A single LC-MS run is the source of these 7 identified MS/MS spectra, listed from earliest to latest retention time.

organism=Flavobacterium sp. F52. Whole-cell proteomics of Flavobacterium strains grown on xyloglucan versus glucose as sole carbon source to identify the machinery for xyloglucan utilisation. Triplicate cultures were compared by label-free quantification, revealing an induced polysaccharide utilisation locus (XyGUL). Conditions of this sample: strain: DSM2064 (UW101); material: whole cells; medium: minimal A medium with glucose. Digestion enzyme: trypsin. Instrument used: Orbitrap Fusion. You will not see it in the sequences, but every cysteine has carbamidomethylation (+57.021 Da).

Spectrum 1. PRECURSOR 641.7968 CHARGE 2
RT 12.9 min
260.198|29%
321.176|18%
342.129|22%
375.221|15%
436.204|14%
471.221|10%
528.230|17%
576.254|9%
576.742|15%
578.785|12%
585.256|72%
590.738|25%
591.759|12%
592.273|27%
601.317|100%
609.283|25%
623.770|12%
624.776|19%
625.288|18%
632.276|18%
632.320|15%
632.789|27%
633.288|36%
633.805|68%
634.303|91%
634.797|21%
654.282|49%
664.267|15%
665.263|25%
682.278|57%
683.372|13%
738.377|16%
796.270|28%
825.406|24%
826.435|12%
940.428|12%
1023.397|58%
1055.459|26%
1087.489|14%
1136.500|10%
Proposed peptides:
1. LNDDSHPEDIK (prob. 99%)
Fragment matches: y2 260.198, int. PED 342.129, y3 375.221, y9++ 528.230, y10-H2O++ 576.254, y10-NH3++ 576.742, y10++ 585.256, y5 601.317, prec-H2O++ 632.789, prec-NH3++ 633.288, a6 654.282, b6-H2O 664.267, b6 682.278, y6 738.377, y7 825.406, y8 940.428, b9 1023.397, y9 1055.459

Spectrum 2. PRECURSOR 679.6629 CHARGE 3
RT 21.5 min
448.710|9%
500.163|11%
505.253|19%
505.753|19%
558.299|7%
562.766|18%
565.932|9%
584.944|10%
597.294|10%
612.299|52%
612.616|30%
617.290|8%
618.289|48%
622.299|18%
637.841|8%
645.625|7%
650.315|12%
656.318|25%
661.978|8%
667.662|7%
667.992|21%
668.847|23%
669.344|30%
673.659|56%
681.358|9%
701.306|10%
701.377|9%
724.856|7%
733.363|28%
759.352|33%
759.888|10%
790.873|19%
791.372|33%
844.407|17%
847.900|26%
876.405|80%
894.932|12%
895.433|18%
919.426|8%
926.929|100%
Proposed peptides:
1. ALTGNDEIVDIHHAGTAM[+15.9949]R (prob. 99%)
Fragment matches: y8++ 448.710, y9++ 505.253, y9++ 13C 505.753, y6-CH4SO 558.299, y10++ 562.766, y11++ 612.299, y17+++ 618.289, y6 622.299, y12++ 668.847, y12++ 13C 669.344, prec-H2O+++ 673.659, b7 701.306, y13-NH3++ 724.856, y13++ 733.363, y7 759.352, y14++ 790.873, y14++ 13C 791.372, y16-CH4SO++ 844.407, y15++ 847.900, y16++ 876.405, y17-CH4SO++ 894.932, y17-CH4SO++ 13C 895.433, y17++ 926.929

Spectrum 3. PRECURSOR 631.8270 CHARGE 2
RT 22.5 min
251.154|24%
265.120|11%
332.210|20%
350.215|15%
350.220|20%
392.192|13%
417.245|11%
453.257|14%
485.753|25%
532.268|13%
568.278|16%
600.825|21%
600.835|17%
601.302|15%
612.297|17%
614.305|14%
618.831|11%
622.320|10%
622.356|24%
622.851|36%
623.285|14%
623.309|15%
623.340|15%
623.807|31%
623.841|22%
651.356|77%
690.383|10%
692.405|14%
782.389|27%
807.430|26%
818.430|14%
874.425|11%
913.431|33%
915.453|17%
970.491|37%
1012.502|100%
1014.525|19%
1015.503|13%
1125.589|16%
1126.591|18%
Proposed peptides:
1. HLVMMPHIER (prob. 99%)
Fragment matches: b3-H2O 332.210, b3 350.220, y3 417.245, b5 612.297, prec-NH3++ 623.309, y5 651.356, y6 782.389, y7 913.431, y8 1012.502, y9 1125.589, y9 13C 1126.591

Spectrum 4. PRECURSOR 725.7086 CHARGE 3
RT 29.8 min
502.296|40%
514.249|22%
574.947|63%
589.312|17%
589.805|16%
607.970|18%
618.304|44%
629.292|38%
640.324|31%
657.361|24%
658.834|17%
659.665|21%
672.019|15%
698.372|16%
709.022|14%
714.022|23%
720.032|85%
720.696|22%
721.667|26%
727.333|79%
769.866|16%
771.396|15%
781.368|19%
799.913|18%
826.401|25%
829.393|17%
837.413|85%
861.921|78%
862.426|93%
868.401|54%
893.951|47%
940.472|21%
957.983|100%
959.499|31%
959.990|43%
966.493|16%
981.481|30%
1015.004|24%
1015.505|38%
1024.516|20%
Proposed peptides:
1. FNLSDRENAIRIEDLQNK (prob. 90%)
Fragment matches: y4 502.296, y11++ 657.361, b11++ 658.834, prec-NH3+++ 720.032, b14++ 837.413, b15++ 893.951, b16++ 957.983, b17++ 1015.004, b17++ 13C 1015.505
Apparently also in the isolation window: SHRPFEHNDRYVIAPVISYQIDDK (4+, m/z 725.62): y5 618.304, y6 781.368, y7 868.401, y8 981.481

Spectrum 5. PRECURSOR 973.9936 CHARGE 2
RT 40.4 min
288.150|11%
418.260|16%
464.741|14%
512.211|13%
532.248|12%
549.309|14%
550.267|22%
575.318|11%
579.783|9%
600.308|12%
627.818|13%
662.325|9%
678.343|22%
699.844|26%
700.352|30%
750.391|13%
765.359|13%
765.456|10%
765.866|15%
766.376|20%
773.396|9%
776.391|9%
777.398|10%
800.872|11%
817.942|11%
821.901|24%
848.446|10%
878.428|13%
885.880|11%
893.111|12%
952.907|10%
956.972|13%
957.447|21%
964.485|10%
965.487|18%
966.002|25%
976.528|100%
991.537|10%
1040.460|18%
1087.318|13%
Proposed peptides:
1. VTQREDLDAAVAEMLASK (prob. 90%)
Fragment matches: y3-NH3 288.150, y4 418.260, b10++ 550.267, y6 678.343, b13++ 699.844, b13++ 13C 700.352, b14++ 765.359, b14++ 13C 765.866, b15++ 821.901, y8 848.446, b8 957.447

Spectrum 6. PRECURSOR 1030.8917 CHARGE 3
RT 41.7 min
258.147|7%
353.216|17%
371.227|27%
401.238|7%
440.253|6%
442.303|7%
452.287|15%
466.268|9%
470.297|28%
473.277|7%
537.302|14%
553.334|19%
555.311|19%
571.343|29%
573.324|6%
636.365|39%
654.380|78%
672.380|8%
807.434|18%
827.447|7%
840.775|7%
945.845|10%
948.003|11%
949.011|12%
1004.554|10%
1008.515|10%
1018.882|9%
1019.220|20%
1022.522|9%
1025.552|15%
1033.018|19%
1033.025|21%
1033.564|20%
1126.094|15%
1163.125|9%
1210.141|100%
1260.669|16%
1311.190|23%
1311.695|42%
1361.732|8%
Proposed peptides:
1. VASIVTTPAWGIGNAAGILTGQNLGAQKPER (prob. 90%)
Fragment matches: b3 258.147, b4-H2O 353.216, b4 371.227, int. SIVT 401.238, a5 442.303, b5-H2O 452.287, b5 470.297, b6-H2O 553.334, b6 571.343, b7-H2O 654.380, b7 672.380, y19++ 948.003, y20++ 1004.554, y22++ 1126.094, y24++ 1210.141, y25++ 1260.669, y26++ 1311.190, y26++ 13C 1311.695

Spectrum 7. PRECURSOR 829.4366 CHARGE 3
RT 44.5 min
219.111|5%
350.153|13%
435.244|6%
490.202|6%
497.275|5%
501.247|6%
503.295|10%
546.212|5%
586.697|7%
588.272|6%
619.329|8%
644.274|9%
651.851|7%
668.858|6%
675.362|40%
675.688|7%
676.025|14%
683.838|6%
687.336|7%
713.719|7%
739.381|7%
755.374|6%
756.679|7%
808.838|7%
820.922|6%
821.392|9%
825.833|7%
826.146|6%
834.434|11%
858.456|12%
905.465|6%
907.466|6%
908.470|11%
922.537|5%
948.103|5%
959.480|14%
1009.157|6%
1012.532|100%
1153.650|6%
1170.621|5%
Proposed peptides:
1. FAMIPIFNNEGVITHWISIQR (prob. 90%)
Fragment matches: b2 219.111, b3 350.153, y4 503.295, y15++ 907.466, y17++ 1012.532, y9 1153.650